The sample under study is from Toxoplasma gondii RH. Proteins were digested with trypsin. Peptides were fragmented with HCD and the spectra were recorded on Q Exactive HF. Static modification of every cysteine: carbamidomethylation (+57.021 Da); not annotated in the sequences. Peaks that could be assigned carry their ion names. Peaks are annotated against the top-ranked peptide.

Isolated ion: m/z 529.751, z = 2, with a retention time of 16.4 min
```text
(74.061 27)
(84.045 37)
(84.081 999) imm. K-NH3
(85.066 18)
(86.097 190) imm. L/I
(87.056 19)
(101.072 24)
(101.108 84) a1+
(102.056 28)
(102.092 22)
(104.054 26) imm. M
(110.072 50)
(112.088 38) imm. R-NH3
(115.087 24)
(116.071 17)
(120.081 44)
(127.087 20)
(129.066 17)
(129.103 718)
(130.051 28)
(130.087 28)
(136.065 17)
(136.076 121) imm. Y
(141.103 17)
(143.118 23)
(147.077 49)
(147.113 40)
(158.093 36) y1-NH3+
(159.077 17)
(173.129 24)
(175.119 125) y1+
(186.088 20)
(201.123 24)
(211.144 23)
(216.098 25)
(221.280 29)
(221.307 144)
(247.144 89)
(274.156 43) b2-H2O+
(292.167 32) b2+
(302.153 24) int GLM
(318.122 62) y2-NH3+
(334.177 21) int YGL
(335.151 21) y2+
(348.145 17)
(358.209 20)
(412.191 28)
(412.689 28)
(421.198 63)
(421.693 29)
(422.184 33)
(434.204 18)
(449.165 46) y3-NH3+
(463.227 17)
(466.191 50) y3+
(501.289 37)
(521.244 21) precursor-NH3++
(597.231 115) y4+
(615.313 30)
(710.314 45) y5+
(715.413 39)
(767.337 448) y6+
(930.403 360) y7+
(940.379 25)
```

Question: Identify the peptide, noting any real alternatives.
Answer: KYGLMMCR
How sure: 0.99

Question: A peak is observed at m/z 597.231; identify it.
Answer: The peak at m/z 597.231 is the ion y4+, which here means the last 4 residues (MMCR), charge 1+.

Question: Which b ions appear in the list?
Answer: b2.

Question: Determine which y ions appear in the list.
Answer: y1, y2, y3, y4, y5, y6 and y7.